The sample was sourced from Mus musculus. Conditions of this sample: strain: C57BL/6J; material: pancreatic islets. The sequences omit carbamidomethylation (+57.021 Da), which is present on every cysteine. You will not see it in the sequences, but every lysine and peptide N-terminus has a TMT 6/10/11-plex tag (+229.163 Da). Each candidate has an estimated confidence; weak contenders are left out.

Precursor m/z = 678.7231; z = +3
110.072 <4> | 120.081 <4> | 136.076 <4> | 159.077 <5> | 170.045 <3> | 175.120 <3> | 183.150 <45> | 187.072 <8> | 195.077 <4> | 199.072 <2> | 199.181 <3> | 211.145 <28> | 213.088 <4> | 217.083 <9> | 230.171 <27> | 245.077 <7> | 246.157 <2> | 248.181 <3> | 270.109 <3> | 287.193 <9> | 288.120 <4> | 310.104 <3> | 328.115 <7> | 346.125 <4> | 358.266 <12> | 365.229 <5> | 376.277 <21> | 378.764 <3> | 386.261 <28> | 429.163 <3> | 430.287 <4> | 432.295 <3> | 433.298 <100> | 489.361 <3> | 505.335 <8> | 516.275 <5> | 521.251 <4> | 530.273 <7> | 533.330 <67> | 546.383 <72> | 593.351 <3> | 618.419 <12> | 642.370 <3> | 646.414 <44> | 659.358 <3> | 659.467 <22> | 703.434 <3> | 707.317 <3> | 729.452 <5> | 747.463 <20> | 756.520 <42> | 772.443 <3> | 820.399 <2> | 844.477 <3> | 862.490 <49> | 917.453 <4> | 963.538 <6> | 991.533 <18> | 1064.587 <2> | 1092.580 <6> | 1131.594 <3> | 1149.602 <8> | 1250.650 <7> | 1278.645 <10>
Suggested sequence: GVFITN(+0.98)ETGQ(+0.98)PLIGK 99%
PTMs: deamidation on N6 and deamidation on Q10
Monoisotopic mass: 2033.1451 Da
Share of listed intensity explained: 89%
From protein: Lysosomal alpha-glucosidase (Gaa, P70699)
Position in protein: 465-479
Organism: Mus musculus
Neutral mass: 2033.147 Da
Assignments: 433.30 -> y2, 546.38 -> y3, 533.33 -> b3, 862.49 -> b6, 183.15 -> internal PL-CO, 646.41 -> b4, 756.52 -> y5, 211.15 -> internal PL, 386.26 -> b2, 230.17 -> intact tag, 659.47 -> y4, 376.28 -> y1, 747.46 -> b5, 991.53 -> b7, 358.27 -> a2, 618.42 -> a4, 1278.65 -> b10, 217.08 -> internal TN(+0.98), 287.19 -> b1, 505.34 -> a3, 1149.60 -> b9, 187.07 -> internal GQ(+0.98), 328.12 -> internal TN(+0.98)E-H2O, 1250.65 -> a10, 245.08 -> internal N(+0.98)E, 1092.58 -> b8, 963.54 -> a7, 159.08 -> internal TG, 729.45 -> b5-H2O, 120.08 -> imm(F), 346.13 -> internal TN(+0.98)E, 288.12 -> internal ETG, 378.76 -> y5^2, 844.48 -> b6-H2O, 1131.59 -> b9-H2O, 270.11 -> internal ETG-H2O, 1064.59 -> a8, 199.07 -> internal TN(+0.98)-H2O